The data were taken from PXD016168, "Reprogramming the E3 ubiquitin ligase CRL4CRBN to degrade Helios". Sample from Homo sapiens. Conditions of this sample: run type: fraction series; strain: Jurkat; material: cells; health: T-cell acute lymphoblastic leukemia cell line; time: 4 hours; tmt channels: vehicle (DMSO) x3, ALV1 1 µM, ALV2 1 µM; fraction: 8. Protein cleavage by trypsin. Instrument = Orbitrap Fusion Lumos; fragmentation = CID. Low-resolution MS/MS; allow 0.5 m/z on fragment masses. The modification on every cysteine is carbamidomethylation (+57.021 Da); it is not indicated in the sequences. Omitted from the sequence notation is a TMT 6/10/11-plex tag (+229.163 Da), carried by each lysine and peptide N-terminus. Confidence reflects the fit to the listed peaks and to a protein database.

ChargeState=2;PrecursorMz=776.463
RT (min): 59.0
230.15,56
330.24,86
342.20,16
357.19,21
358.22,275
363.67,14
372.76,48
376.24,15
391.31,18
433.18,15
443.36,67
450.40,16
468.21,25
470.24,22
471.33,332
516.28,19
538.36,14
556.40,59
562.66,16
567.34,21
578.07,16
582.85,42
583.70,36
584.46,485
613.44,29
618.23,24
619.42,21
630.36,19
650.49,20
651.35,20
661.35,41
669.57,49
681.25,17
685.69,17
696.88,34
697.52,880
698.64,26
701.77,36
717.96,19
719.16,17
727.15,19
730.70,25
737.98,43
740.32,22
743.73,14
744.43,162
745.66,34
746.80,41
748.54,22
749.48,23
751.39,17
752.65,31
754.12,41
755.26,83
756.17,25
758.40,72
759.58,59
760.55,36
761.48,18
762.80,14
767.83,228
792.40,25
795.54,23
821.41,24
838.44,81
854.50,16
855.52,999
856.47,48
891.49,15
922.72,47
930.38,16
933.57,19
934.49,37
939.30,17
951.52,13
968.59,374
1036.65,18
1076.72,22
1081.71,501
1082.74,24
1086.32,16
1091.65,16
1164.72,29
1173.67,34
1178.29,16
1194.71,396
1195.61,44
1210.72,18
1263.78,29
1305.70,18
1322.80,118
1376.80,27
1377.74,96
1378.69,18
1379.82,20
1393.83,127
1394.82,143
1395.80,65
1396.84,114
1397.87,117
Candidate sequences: {"QIIIPQNQVNR": "very high, 99%"}
PTMs: only the fixed ones
Formula: C65[13C]4H119N20[15N]O19
Backbone bonds with an ion: 10 of 10
Precursor neutral mass: 1550.911 Da
Termini: one end was not made by the enzyme
Identified fragments:
330.24 a1
358.22 b1
443.36 a2
471.33 b2
516.28 y4
556.40 a3
567.34 b3-NH3
584.46 b3
669.57 a4
697.52 b4
698.64 b4 iso1
758.40 y6
838.44 y7-NH3
855.52 y7
856.47 y7 iso1
922.72 b6
968.59 y8
1036.65 b7
1081.71 y9
1082.74 y9 iso1
1164.72 b8
1194.71 y10
1195.61 y10 iso1
1263.78 b9
1377.74 b10
1378.69 b10 iso1